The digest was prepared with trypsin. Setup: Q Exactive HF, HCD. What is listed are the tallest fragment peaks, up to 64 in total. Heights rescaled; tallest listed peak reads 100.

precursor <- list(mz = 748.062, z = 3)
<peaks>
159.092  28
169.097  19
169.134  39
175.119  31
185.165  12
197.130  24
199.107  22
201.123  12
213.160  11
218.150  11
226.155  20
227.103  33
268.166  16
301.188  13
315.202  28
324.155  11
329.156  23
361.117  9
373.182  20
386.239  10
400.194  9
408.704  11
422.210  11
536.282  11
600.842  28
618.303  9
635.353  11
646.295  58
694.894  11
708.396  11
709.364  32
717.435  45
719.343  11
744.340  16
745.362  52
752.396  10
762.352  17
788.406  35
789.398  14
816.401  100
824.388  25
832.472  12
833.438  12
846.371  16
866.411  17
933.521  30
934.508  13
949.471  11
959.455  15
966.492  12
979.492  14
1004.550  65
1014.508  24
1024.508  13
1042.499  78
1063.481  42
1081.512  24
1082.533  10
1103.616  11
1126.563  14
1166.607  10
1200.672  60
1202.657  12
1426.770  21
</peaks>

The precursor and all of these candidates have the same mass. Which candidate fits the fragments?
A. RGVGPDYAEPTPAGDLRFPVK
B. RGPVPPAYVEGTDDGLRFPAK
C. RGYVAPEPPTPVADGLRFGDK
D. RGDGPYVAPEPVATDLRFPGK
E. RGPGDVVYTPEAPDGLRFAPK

D - RGDGPYVAPEPVATDLRFPGK.

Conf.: high
Fragment matches:
169.097: internal-AP
169.134: internal-PV-CO
197.130: internal-PV
199.107: internal-PE-CO
227.103: internal-PE
268.166: internal-VAP
301.188: y3
324.155: internal-PEP
329.156: b3
373.182: b7++
400.194: b8-NH3++
408.704: b8++
600.842: y11++
618.303: a6
646.295: b6
717.435: y6
745.362: b7
788.406: a8
816.401: b8
832.472: y7
933.521: y8
1004.550: y9
1042.499: b10
1103.616: y10
1200.672: y11
1426.770: y13